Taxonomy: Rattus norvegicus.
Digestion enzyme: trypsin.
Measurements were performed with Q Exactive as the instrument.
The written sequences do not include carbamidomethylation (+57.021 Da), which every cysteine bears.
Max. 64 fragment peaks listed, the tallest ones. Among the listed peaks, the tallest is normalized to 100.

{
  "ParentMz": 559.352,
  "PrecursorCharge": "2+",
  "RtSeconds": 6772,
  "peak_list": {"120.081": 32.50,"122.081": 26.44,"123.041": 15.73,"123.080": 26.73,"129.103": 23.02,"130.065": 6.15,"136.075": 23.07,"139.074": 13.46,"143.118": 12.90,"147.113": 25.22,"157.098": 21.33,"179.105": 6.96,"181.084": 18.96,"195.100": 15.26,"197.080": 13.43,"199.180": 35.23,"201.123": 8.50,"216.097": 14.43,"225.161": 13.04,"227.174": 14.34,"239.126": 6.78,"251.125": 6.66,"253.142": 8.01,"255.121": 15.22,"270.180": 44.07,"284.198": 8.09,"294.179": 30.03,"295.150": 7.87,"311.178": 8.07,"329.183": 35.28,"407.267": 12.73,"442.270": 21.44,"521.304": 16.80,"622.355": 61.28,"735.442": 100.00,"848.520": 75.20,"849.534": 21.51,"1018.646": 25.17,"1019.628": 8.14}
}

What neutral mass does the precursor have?
The neutral mass is 1116.689 Da, from (m/z − 1.00728) × 2.

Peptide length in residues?
10 residues long.

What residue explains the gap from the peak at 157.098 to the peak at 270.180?
The gap equals 113.082 and corresponds to leucine or isoleucine (L/I), which has a residue mass of 113.084.

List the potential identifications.
VGILLTNLFK
Chance of being right: 0.99
Could also be: none

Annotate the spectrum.
  147.113 y1
  294.179 y2
  407.267 y3
  521.304 y4
  622.355 y5
  735.442 y6
  848.520 y7
  1018.646 y9
  157.098 b2
  270.180 b3
  129.103 a2
  199.180 int(IL-CO)
  216.097 int(TN)
  227.174 int(IL)
  284.198 int(GIL)
  329.183 int(LTN)
  120.081 imm(F)

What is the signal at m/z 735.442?
For m/z 735.442, the assignment is y6: the last 6 residues (LTNLFK), charge 1+.

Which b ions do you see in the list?
b2 and b3.

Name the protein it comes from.
Exportin-2 (Cse1l, A0ABK0L107), residues 550 to 559.